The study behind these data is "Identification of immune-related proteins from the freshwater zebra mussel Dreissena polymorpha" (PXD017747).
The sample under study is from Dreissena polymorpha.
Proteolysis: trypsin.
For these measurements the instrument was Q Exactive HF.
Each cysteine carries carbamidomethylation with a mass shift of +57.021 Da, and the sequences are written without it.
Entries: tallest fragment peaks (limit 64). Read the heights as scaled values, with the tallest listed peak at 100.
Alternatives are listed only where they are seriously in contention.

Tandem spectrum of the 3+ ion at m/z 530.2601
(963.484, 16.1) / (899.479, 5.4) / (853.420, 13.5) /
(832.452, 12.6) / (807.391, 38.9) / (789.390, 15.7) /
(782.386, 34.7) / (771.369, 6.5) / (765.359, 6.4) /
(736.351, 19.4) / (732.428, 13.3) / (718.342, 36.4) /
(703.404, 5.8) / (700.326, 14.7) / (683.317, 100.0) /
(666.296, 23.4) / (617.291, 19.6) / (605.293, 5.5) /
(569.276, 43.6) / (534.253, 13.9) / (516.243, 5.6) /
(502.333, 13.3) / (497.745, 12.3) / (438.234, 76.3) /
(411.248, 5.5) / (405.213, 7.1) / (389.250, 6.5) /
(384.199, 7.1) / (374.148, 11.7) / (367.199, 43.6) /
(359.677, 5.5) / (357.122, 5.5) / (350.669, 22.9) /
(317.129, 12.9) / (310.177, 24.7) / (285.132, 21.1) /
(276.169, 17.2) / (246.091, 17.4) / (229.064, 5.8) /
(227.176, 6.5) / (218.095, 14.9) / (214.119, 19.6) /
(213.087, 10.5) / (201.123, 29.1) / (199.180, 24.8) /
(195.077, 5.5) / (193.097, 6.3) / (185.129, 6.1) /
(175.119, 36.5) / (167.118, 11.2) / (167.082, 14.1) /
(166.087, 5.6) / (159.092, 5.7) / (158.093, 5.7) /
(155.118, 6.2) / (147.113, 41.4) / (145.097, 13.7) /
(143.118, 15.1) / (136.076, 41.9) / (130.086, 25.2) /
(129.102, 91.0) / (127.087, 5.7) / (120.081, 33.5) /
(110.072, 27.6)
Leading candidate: KFEETTAVNMAGYK
Confidence: high
Modified residues: none | Elemental formula: C70H109N17O23S | Error: -1.1 ppm | Observed mass: 1587.758 Da
Peak labels: 147.113 [y1] | 310.177 [y2] | 367.199 [y3] | 438.234 [y4] | 569.276 [y5] | 683.317 [y6] | 782.386 [y7] | 853.420 [y8] | 276.169 [b2] | 405.213 [b3] | 534.253 [b4] | 736.351 [b6] | 807.391 [b7] | 129.102 [y1-H2O] | 130.086 [y1-NH3] | 666.296 [y6-NH3] | 765.359 [y7-NH3] | 516.243 [b4-H2O] | 617.291 [b5-H2O] | 718.342 [b6-H2O] | 359.677 [b6-H2O++] | 789.390 [b7-H2O] | 214.119 [VN internal] | 218.095 [NM-CO internal] | 246.091 [NM internal] | 317.129 [NMA internal] | 374.148 [NMAG internal] | 120.081 [immonium F] | 136.076 [immonium Y]